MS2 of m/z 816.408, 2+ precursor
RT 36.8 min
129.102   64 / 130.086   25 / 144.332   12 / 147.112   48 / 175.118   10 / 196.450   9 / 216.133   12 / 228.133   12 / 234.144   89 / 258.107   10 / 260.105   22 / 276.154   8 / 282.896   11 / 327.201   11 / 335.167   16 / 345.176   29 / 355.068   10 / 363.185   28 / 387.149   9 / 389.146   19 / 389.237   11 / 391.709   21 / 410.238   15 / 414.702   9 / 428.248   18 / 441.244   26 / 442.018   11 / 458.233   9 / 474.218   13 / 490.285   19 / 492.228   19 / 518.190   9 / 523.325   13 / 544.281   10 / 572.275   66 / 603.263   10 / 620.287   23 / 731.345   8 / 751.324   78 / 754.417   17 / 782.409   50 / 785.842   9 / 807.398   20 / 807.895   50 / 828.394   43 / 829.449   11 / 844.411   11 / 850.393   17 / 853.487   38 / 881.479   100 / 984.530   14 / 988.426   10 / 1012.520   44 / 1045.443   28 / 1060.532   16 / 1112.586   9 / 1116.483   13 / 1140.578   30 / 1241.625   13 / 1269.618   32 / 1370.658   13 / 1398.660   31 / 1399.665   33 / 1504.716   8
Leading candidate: REATNPLVMQEESK (very high)
Modified residues: none; Chemical formula: C67H114N20O25S; Monoisotopic mass: 1630.7985 Da; Cleavages seen: 9 of 13; Organism: Sparus aurata; Order not shown by the fragments: R1-T4, P6-L7
Fragment assignments:
129.102   64 y1-H2O / 130.086   25 y1-NH3 / 144.332   12 ? / 147.112   48 y1 / 175.118   10 ? / 196.450   9 ? / 216.133   12 y2-H2O / 228.133   12 ? / 234.144   89 y2 / 258.107   10 internal QE / 260.105   22 internal MQ / 276.154   8 ? / 282.896   11 ? / 327.201   11 ? / 335.167   16 ? / 345.176   29 y3-H2O / 355.068   10 ? / 363.185   28 y3 / 387.149   9 internal QEE / 389.146   19 internal MQE / 389.237   11 ? / 391.709   21 b7++ / 410.238   15 ? / 414.702   9 ? / 428.248   18 ? / 441.244   26 b8++ / 442.018   11 ? / 458.233   9 b4 / 474.218   13 y4-H2O / 490.285   19 ? / 492.228   19 y4 / 518.190   9 internal MQEE / 523.325   13 ? / 544.281   10 a5 / 572.275   66 b5 / 603.263   10 y5-NH3 / 620.287   23 y5 / 731.345   8 ? / 751.324   78 y6 / 754.417   17 a7 / 782.409   50 b7 / 785.842   9 ? / 807.398   20 prec-H2O++ / 807.895   50 prec-NH3++ / 828.394   43 ? / 829.449   11 ? / 844.411   11 ? / 850.393   17 y7 / 853.487   38 a8 / 881.479   100 b8 / 984.530   14 a9 / 988.426   10 ? / 1012.520   44 b9 / 1045.443   28 ? / 1060.532   16 y9 / 1112.586   9 a10 / 1116.483   13 ? / 1140.578   30 b10 / 1241.625   13 a11 / 1269.618   32 b11 / 1370.658   13 a12 / 1398.660   31 b12 / 1399.665   33 b12 isotope / 1504.716   8 ?

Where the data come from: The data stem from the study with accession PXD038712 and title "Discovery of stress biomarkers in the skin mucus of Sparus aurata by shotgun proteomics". Species: Sparus aurata. Experimental condition: material: skin mucus; treatment: hypoxia. Proteolysis was carried out with trypsin. The instrument was Q Exactive.